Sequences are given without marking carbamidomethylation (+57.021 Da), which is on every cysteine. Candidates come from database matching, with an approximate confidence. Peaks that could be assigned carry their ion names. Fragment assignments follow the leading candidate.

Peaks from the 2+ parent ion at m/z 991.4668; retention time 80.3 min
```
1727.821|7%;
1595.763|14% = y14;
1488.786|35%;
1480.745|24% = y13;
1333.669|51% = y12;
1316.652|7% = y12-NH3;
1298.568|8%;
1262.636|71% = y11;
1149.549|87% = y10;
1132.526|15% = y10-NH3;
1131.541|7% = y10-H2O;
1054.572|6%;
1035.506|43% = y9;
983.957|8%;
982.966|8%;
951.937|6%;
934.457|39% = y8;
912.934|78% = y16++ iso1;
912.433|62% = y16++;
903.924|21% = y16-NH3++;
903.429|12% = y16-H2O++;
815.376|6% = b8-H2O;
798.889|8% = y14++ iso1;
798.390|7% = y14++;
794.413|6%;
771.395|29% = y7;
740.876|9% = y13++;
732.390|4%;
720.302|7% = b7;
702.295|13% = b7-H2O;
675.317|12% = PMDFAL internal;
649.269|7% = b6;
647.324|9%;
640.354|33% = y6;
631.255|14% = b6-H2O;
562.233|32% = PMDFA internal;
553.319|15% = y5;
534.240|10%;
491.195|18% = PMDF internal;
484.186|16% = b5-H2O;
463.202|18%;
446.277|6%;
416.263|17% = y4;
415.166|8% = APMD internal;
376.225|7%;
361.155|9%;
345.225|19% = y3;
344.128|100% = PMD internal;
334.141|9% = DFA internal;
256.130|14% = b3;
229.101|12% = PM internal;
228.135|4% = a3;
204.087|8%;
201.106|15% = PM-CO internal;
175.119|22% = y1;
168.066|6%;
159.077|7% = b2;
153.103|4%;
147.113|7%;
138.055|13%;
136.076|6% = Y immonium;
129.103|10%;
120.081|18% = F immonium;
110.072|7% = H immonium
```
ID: SAPMDFALNTYMSHAGIR (99%)
Elemental formula: C86H132N24O26S2
Precursor mass error: +0.2 ppm
Cleavages seen: 15 of 17
From protein: Rho guanine nucleotide exchange factor 11 (ARHGEF11, O15085)
Protein's organism: Homo sapiens
Order not fixed by the main ion series: S1-A2, G16-I17

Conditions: The biological material was derived from Homo sapiens. Sample conditions: material: kidney tissue; method: LC-MS/MS, Q Exactive HF. Proteolysis was carried out with trypsin. Fragmented using HCD.